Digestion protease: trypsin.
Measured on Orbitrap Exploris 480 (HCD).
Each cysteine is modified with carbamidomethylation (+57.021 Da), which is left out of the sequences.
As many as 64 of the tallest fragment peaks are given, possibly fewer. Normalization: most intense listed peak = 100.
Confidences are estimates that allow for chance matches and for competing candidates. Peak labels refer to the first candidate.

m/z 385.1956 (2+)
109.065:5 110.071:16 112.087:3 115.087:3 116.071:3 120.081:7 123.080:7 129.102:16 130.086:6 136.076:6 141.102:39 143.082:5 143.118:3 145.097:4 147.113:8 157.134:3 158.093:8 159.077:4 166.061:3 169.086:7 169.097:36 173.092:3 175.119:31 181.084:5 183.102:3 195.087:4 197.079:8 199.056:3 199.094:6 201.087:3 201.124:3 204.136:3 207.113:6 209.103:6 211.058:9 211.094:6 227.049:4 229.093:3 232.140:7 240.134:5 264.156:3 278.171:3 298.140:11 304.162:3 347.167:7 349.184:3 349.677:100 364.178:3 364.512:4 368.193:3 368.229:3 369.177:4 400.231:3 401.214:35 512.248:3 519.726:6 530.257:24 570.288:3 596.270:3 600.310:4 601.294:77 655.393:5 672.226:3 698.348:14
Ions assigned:
- imm(R-NH3), 112.087
- a2, 141.102
- y1-NH3, 158.093
- b2, 169.097
- int(AE-CO), 173.092
- y1, 175.119
- int(AE), 201.087
- b3, 240.134
- int(PAE), 298.140
- y2, 304.162
- y6^2+, 349.677
- b4, 369.177
- y3, 401.214
- y4-H2O, 512.248
- y4, 530.257
- y5, 601.294
- y6, 698.348
Proposed sequence: APAEPQ[+0.9840]R, almost certain, 99%
Modifications: deamidation on Q6
Molecular formula: C32H52N10O12
Calculated monoisotopic mass: 768.3766 Da
Share of listed intensity explained: 63%
Bonds covered: 6 of 6